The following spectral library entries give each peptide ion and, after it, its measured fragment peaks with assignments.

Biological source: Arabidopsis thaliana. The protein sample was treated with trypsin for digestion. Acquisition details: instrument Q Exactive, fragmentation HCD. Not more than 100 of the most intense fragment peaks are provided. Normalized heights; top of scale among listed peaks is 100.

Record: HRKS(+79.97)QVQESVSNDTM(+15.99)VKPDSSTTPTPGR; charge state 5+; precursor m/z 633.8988
- [226.25,15]
- [255.15,2] = y5-H2O²⁺
- [264.15,40] = y5²⁺
- [300.12,3] = int(PDS)
- [312.17,3] = y3-NH3
- [314.67,8] = y6²⁺
- [329.19,25] = y3
- [405.73,2]
- [408.70,3] = b6²⁺
- [430.24,9] = y4
- [440.23,5]
- [472.73,5] = b7²⁺
- [483.27,2]
- [509.28,11] = y5-H2O
- [526.24,2]
- [527.29,100] = y5
- [537.25,5] = b8²⁺
- [553.58,3]
- [559.58,3] = b14³⁺
- [567.96,8]
- [568.30,10]
- [571.76,2] = b9-H2O²⁺
- [580.62,7]
- [580.76,4] = b9²⁺
- [581.30,2]
- [600.62,18]
- [600.96,25]
- [602.93,3]
- [607.30,5]
- [607.50,2]
- [613.89,2]
- [614.10,3]
- [614.29,3]
- [614.49,2]
- [616.30,4]
- [617.89,3]
- [618.09,3]
- [618.29,6]
- [618.49,3]
- [621.29,7] = b10-H2O²⁺
- [621.49,7]
- [621.69,13]
- [621.89,11]
- [622.09,6]
- [623.29,8]
- [623.49,8]
- [623.70,3]
- [626.28,4]
- [626.53,4]
- [626.69,23]
- [626.80,4]
- [626.89,39]
- [627.09,36]
- [627.30,22]
- [627.50,10]
- [627.98,2]
- [628.35,7]
- [628.64,3]
- [630.30,12] = b10²⁺
- [630.49,4] = p-NH3⁵⁺
- [630.70,4] = p-NH3⁵⁺ iso1
- [631.29,4]
- [631.55,3]
- [638.29,3]
- [640.04,3]
- [640.29,3]
- [644.55,6]
- [644.80,8]
- [645.05,7]
- [651.55,4]
- [651.79,4]
- [652.04,5]
- [656.05,15]
- [656.30,18]
- [665.31,2]
- [673.81,4] = b11²⁺
- [730.84,2] = b12²⁺
- [731.34,3] = b12²⁺ iso1
- [739.36,2] = b13-H3PO4²⁺
- [755.01,2] = b19³⁺
- [768.36,2]
- [778.35,2]
- [784.02,3] = b20³⁺
- [784.36,6] = b20³⁺ iso1
- [788.35,11] = b13²⁺
- [807.03,6]
- [813.03,4] = b21³⁺
- [813.37,7] = b21³⁺ iso1
- [826.05,2]
- [830.37,2]
- [834.71,8]
- [838.87,3] = b14²⁺
- [840.71,17]
- [846.72,6] = b22³⁺
- [868.39,4]
- [874.39,5]
- [880.40,7] = b23³⁺
- [912.89,3]
- [961.93,8] = b16²⁺
- [1025.97,3] = b17²⁺
Assignment confidence: almost certain

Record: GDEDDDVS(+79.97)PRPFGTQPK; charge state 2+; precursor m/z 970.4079
- [175.12,4]
- [202.08,3]
- [226.15,3] = y2-H2O
- [226.24,3]
- [226.26,2]
- [244.17,14] = y2
- [283.14,2]
- [290.15,2]
- [301.15,6]
- [355.20,2] = y3-NH3
- [365.22,1]
- [370.17,1]
- [400.22,1]
- [419.19,1]
- [464.29,1]
- [469.24,3]
- [514.29,2] = y9²⁺
- [566.29,2]
- [589.27,1] = y10-NH3²⁺
- [598.33,5] = y11-H3PO4²⁺
- [647.18,2] = b6
- [647.32,1] = y11²⁺
- [655.85,3] = y12-H3PO4²⁺
- [665.36,5]
- [687.34,5]
- [704.84,1] = y12²⁺
- [713.36,3] = y13-H3PO4²⁺
- [716.20,2]
- [721.35,4]
- [735.85,2]
- [746.24,1] = b7
- [747.41,1]
- [761.83,1]
- [762.35,2] = y13²⁺
- [764.43,5]
- [770.83,2]
- [771.38,9]
- [774.41,5] = y7
- [799.84,1] = b15-H3PO4²⁺
- [815.27,3] = b8-H3PO4
- [820.37,2]
- [820.92,2]
- [826.39,1]
- [835.40,4] = y15-H3PO4²⁺
- [864.43,1]
- [869.91,2]
- [884.38,2] = y15²⁺
- [892.49,1]
- [893.40,2]
- [903.92,1]
- [912.43,7]
- [912.93,9]
- [921.43,100]
- [930.43,2]
- [937.13,1]
- [950.42,6]
- [961.41,7]
- [961.92,11]
- [1021.45,3]
- [1027.57,12] = y9
- [1068.42,2] = b10-H3PO4
- [1078.48,21]
- [1166.40,3] = b10
- [1177.54,10] = y10-NH3
- [1194.57,2] = y10
- [1276.61,2] = y11-NH3
- [1373.66,11]
- [1442.69,4]
- [1470.62,1] = b14-H3PO4
- [1540.66,2]
- [1541.76,4]
- [1598.67,6] = b15-H3PO4
- [1678.64,1] = b15-H2O
- [1696.65,3] = b15
Assignment confidence: almost certain

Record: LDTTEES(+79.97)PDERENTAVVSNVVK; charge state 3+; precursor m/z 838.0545
- [173.13,100] = y3²⁺
- [201.12,35] = a2
- [218.15,10]
- [226.24,27]
- [226.26,4]
- [229.12,10] = b2
- [230.11,10]
- [258.14,6]
- [301.15,6] = int(VSN)
- [315.17,3]
- [327.17,6]
- [330.17,4] = b3
- [414.20,5]
- [494.26,3]
- [529.33,10]
- [546.32,3] = y5
- [556.24,6]
- [586.31,12]
- [625.26,4]
- [629.82,5]
- [630.38,3]
- [643.28,4]
- [645.39,5] = y6
- [648.81,3]
- [673.34,7]
- [673.84,10]
- [722.89,6] = y13²⁺
- [728.86,6]
- [729.36,7]
- [733.03,4]
- [733.36,13]
- [737.37,12]
- [737.87,13]
- [738.36,6]
- [738.70,11]
- [739.03,40]
- [744.46,5] = y7
- [755.37,3]
- [756.35,6]
- [762.35,6]
- [766.71,3]
- [772.04,5]
- [779.36,4]
- [785.37,4]
- [786.91,7]
- [792.02,3]
- [794.69,3]
- [799.38,6]
- [799.73,9]
- [804.71,3]
- [805.04,5]
- [805.40,21] = p-H3PO4³⁺
- [805.73,60]
- [806.69,13]
- [813.39,3]
- [815.50,3] = y8
- [818.02,9]
- [826.38,4]
- [828.93,14] = y15²⁺
- [830.42,47]
- [832.05,13] = p-H2O³⁺
- [833.36,4]
- [850.47,8]
- [854.33,3]
- [863.94,4]
- [886.97,11]
- [912.43,8] = y16²⁺
- [927.96,9] = y17-H3PO4²⁺
- [943.99,12]
- [965.90,3]
- [967.94,5] = y17-H2O²⁺
- [976.95,6] = y17²⁺
- [992.49,5] = y18-H3PO4²⁺
- [1001.50,10]
- [1022.95,3]
- [1032.97,5] = y18-NH3²⁺
- [1034.50,3]
- [1036.51,4]
- [1041.47,4] = y18²⁺
- [1043.00,4] = y19-H3PO4²⁺
- [1045.01,7]
- [1079.52,3]
- [1080.03,4]
- [1092.00,9] = y19²⁺
- [1093.52,7] = y20-H3PO4²⁺
- [1099.03,6]
- [1107.55,9]
- [1108.04,48]
- [1142.50,6]
- [1143.02,8]
- [1156.54,7]
- [1157.03,25]
- [1171.61,14]
- [1200.03,4] = y21²⁺
- [1258.65,4]
- [1345.67,5]
- [1473.74,4]
- [1659.84,4]
- [1686.75,4]
- [1997.92,3]
Assignment confidence: almost certain

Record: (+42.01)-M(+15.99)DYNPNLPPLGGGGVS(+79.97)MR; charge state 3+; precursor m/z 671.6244
- [159.09,6]
- [169.13,8]
- [175.12,9] = y1
- [177.00,7]
- [190.05,59] = b1
- [191.12,19]
- [211.14,7] = int(LP)
- [212.10,15] = int(NP)
- [219.11,8]
- [226.24,35]
- [226.25,100]
- [227.18,6]
- [273.23,7]
- [291.38,8]
- [305.08,21] = b2
- [310.68,6]
- [325.19,8] = int(PNL)
- [340.51,6]
- [341.22,12]
- [347.92,8]
- [393.14,8] = int(DYN)
- [397.15,7]
- [439.90,7]
- [440.15,7] = a3
- [468.15,9] = b3
- [505.27,86] = y11-H3PO4²⁺
- [554.25,44] = y11²⁺
- [582.19,12] = b4
- [621.34,8]
- [639.64,8]
- [639.70,25]
- [667.86,8]
- [701.34,7]
- [702.34,19] = y8-H3PO4
- [717.32,10]
- [773.86,10]
- [783.40,10]
- [784.06,12]
- [789.89,10]
- [800.32,19] = y8
- [815.42,9] = y9-H3PO4
- [821.42,10]
- [906.37,25] = b7
- [910.45,7]
- [912.47,26] = y10-H3PO4
- [1009.53,32] = y11-H3PO4
- [1107.50,31] = y11
- [1108.52,7]
- [1110.47,8]
- [1166.61,7]
- [1232.03,7]
- [1784.68,7]
- [2060.93,7]
Assignment confidence: almost certain

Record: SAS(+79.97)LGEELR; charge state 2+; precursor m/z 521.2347
- [110.07,2]
- [120.08,2]
- [126.09,3]
- [129.10,4]
- [131.08,33] = a2
- [136.08,3]
- [140.01,3]
- [147.11,2]
- [155.12,18]
- [155.13,1]
- [159.08,28] = b2
- [173.13,2]
- [175.12,9] = y1
- [183.11,8]
- [201.12,1]
- [223.11,1]
- [226.08,1]
- [226.16,1]
- [226.25,10]
- [228.10,22] = b3-H3PO4
- [234.68,1]
- [240.13,10]
- [253.09,1]
- [288.20,12] = y2
- [313.19,20]
- [326.07,8] = b3
- [341.18,16] = b4-H3PO4
- [374.71,3]
- [379.21,2]
- [384.21,4]
- [393.21,62] = y7-H3PO4²⁺
- [398.20,6] = b5-H3PO4
- [407.21,1]
- [417.25,8] = y3
- [419.72,1]
- [428.73,14] = y8-H3PO4²⁺
- [435.72,2]
- [441.72,2]
- [450.73,6]
- [463.24,5]
- [469.76,2]
- [470.01,2]
- [472.25,47] = p-H3PO4²⁺
- [483.20,1]
- [498.22,2]
- [527.25,3] = b6-H3PO4
- [546.29,18] = y4
- [555.33,2]
- [564.33,1]
- [585.30,2] = y5-H2O
- [603.24,1]
- [603.26,1]
- [603.31,100] = y5
- [604.86,1]
- [610.32,1]
- [613.29,1]
- [656.29,3] = b7-H3PO4
- [716.39,21] = y6
- [726.38,2]
- [769.38,1] = b8-H3PO4
- [785.42,31] = y7-H3PO4
- [813.41,5]
- [856.45,2] = y8-H3PO4
- [883.39,17] = y7
Assignment confidence: almost certain